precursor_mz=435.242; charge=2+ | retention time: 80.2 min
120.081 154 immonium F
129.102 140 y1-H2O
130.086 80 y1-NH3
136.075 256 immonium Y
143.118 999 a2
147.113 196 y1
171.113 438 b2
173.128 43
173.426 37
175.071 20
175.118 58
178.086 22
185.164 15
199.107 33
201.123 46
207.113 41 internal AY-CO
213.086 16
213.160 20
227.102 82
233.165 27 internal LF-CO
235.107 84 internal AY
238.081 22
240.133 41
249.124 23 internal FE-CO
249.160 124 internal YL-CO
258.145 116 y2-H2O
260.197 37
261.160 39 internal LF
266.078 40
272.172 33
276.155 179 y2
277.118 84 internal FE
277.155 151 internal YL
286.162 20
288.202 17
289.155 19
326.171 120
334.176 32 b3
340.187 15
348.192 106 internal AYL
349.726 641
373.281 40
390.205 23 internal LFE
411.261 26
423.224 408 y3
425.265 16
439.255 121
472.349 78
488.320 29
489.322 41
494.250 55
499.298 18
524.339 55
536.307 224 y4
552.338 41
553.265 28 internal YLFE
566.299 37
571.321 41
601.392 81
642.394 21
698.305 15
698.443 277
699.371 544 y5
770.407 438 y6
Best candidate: VAYLFEK - 99%
Mods: none | Elemental formula: C43H64N8O11 | Calculated mass: 868.4695 Da | Share of listed intensity explained: 67% | From protein: Histidine--tRNA ligase (CLOSTASPAR_00658, C0CUG8) | Residues the ladder does not order: none

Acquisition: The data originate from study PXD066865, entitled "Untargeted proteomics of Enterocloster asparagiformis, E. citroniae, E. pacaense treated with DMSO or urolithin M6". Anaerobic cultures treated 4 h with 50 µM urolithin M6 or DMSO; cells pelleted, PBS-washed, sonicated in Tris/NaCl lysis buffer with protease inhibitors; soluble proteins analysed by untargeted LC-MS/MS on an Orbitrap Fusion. Sample details: material: cell lysate; treatment: vehicle (DMSO); time: 4 h. The proteins had been digested by trypsin. Acquisition was done on Orbitrap Fusion.